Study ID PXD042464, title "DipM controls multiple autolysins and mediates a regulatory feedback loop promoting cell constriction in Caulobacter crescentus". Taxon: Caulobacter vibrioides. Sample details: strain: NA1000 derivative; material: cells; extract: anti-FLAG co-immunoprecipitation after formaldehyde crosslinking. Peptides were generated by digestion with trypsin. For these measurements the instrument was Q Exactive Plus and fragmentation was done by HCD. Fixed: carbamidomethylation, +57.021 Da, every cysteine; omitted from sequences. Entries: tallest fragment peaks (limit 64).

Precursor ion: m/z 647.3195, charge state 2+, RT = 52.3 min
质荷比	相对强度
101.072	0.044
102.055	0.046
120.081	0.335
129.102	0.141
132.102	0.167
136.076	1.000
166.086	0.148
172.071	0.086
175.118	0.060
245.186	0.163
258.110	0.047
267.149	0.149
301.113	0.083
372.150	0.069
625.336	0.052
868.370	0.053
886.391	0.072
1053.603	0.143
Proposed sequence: NGEALDGTQYIL [0.99]
Elemental formula: C56H88N14O21 | Monoisotopic mass: 1292.6248 Da | Error: -0.3 ppm | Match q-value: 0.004 | Protein: Large ribosomal subunit protein bL9 (rplI, B8GVN4) | Organism: Caulobacter vibrioides | Measured neutral mass: 1292.624 Da | Specificity: one end was not made by the enzyme
Fragment annotation: 101.072 is immonium Q, 102.055 is immonium E, 132.102 is y1, 136.076 is immonium Y, 172.071 is b2, 245.186 is y2, 258.110 is internal GEA, 301.113 is b3, 372.150 is b4, 886.391 is b9